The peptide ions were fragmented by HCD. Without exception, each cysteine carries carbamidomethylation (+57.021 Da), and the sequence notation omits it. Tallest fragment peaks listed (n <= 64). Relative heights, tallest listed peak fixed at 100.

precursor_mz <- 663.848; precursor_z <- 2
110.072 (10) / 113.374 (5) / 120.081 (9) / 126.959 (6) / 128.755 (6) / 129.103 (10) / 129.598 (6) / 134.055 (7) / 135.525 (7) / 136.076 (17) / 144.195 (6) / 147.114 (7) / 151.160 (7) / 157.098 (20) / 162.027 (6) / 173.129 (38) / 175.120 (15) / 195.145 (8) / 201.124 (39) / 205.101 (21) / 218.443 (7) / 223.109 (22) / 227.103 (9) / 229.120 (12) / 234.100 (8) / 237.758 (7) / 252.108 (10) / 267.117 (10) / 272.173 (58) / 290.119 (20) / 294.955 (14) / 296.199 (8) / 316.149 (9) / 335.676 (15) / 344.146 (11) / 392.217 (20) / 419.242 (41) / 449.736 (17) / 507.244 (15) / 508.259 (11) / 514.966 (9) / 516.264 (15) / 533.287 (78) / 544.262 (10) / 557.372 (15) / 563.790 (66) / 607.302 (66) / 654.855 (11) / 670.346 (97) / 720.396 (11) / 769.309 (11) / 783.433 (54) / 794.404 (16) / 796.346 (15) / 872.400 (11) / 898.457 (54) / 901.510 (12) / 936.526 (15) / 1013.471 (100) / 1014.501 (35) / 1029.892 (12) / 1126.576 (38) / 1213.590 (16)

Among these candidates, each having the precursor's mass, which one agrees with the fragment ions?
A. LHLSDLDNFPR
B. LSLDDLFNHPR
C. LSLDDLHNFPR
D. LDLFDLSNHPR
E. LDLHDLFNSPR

C, sequence LSLDDLHNFPR.

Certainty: secure, 99%
Annotated peaks:
imm. H	110.072
imm. F	120.081
a2	173.129
y1	175.120
b2	201.124
internal LD	229.120
internal HN	252.108
y2	272.173
b3-H2O	296.199
internal SLD	316.149
y5²⁺	335.676
internal LDD	344.146
y6²⁺	392.217
y3	419.242
y7²⁺	449.736
y8²⁺	507.244
y4-NH3	516.264
y4	533.287
b5	544.262
y9²⁺	563.790
y10²⁺	607.302
y5	670.346
y6	783.433
b7	794.404
y7	898.457
y8	1013.471
y9	1126.576
y10	1213.590